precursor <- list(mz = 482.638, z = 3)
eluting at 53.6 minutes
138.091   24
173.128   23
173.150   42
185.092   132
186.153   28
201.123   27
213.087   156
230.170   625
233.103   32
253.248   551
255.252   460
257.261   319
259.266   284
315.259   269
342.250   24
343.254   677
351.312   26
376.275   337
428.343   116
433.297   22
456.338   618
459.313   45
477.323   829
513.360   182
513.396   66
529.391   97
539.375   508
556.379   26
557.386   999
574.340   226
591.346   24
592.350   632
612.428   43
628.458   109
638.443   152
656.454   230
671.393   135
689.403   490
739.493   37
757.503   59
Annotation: 376.275 is y1 +K(+229.16); 477.323 is y2 +T; 592.350 is y3 +D; 689.403 is y4 +P; 343.254 is b1 +(+229.16)-L; 456.338 is b2 +I; 557.386 is b3 +T; 656.454 is b4 +V; 757.503 is b5 +T; 459.313 is y2-H2O; 574.340 is y3-H2O; 671.393 is y4-H2O; 539.375 is b3-H2O; 638.443 is b4-H2O; 739.493 is b5-H2O; 315.259 is a1; 428.343 is a2; 529.391 is a3; 628.458 is a4; 173.128 is internal TV-CO; 185.092 is internal PD-CO; 201.123 is internal TV; 213.087 is internal PD; 230.170 is whole tag
Suggested sequence: (+229.16)-LITVTPDTK(+229.16), 99%
Modifications: a TMT 6/10/11-plex tag on the N-terminus and a TMT 6/10/11-plex tag on K9
Monoisotopic mass: 1444.8907 Da
Order not shown by the fragments: none

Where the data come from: The sample comes from Lathyrus oleraceus subsp. oleraceus. Digest: trypsin. Instrument for these spectra: Q Exactive.